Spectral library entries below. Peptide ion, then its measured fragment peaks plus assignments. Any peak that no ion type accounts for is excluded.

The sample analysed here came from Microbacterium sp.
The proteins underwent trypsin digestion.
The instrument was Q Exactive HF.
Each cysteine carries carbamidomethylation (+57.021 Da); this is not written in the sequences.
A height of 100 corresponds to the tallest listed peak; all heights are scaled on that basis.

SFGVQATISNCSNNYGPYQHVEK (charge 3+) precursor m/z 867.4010
187.14|6[int. TI-CO] 200.10|7[int. QA] 202.08|3[int. SN] 205.10|3[int. FG] 207.11|100[a2]
215.14|3[int. TI] 228.13|5[int. VQ] 235.11|48[b2] 237.14|4[int. HV] 258.14|8[y2-H2O]
274.12|3[b3-H2O] 276.15|9[y2] 283.14|9[int. QAT-H2O] 285.16|12[int. GVQ] 292.13|77[b3]
301.15|5[int. QAT] 356.20|4[int. GVQA] 362.11|3[int. SNC] 363.20|27[a4] 373.19|3[b4-H2O]
375.22|9[y3] 391.20|12[b4] 501.25|3[b5-H2O] 512.28|19[y4] 519.26|3[b5]
572.29|4[b6-H2O] 590.30|3[b6] 623.32|3[y5-NH3] 640.34|7[y5] 673.33|4[b7-H2O]
898.89|4[y15++] 900.46|19[y7] 939.47|3[y8-H2O] 957.48|47[y8] 1120.55|17[y9]
1234.58|8[y10] 1348.63|6[y11] 1418.64|3[y12-NH3] 1435.66|11[y12] 1595.69|5[y13]
1709.74|4[y14]
Probability correct: 99%